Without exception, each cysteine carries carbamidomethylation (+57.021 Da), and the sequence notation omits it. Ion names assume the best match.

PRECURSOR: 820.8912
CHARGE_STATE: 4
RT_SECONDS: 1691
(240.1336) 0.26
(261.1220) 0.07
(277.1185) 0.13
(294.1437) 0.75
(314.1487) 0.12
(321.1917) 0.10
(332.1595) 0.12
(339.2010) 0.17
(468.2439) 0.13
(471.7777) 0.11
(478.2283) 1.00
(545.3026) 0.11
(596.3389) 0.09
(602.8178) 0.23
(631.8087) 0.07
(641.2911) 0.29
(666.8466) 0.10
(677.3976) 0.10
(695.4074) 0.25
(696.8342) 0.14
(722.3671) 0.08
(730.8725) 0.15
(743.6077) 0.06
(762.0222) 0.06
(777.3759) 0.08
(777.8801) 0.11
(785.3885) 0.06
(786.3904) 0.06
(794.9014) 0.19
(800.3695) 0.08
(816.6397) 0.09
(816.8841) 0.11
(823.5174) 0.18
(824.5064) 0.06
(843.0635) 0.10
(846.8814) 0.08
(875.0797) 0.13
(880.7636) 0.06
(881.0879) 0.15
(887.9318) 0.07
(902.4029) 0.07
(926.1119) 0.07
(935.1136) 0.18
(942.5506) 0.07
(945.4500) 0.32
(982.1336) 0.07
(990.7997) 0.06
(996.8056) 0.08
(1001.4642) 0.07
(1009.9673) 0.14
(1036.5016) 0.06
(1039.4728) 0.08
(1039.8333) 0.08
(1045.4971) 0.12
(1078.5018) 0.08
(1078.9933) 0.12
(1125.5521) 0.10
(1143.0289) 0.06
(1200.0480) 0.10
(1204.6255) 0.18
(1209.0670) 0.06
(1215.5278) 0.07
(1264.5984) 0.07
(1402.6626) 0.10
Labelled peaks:
294.1437	y2 +FQ
478.2283	y4 +PS
641.2911	y5 +Y
1125.5521	y9
631.8087	y10^2 +H
846.8814	y14^2
240.1336	b2 +(-17.03)-QK
339.2010	b3 +V
468.2439	b4 +E
596.3389	b5 +K
695.4074	b6 +V
545.3026	b9^2 +KHE
1204.6255	b10 +D
602.8178	b10^2
666.8466	b11^2 +Q
730.8725	b12^2 +Q
794.9014	b13^2 +Q
887.9318	b15^2 +GE
945.4500	b16^2 +D
1009.9673	b17^2 +E
1078.5018	b18^2 +H
762.0222	b19^3 +Q
1200.0480	b20^2 +D
800.3695	b20^3
843.0635	b21^3 +K
880.7636	b22^3 +I
935.1136	b23^3 +Y
1045.4971	b26^3 +PSF
277.1185	y2-17
902.4029	y15-17^2
321.1917	b3-18
677.3976	b6-18
942.5506	b8-18
471.7777	b8-18^2
722.3671	b12-17^2
786.3904	b13-17^2
1001.4642	b17-17^2
816.6397	precursor-17^4
261.1220	internal YP
314.1487	internal PSF-18
332.1595	internal PSF
816.8841	precursor-17^4 iso1
Leading candidate: (-17.03)-QKVEKVKHEDQQQGEDEHQDKIYPSFQ (99%)
Mods: cyclisation to pyroglutamate on the N-terminus | Calculated monoisotopic mass: 3279.5432 Da | Error: -2.3 ppm | Bond coverage: 21 of 26 | Source protein: Beta-casein (CSN2, P05814) | Position in protein: 34-60 | Taxon: Homo sapiens

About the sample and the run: Sample organism: Homo sapiens. Recorded for this sample: material: breast milk. For these spectra the fragmentation method was HCD.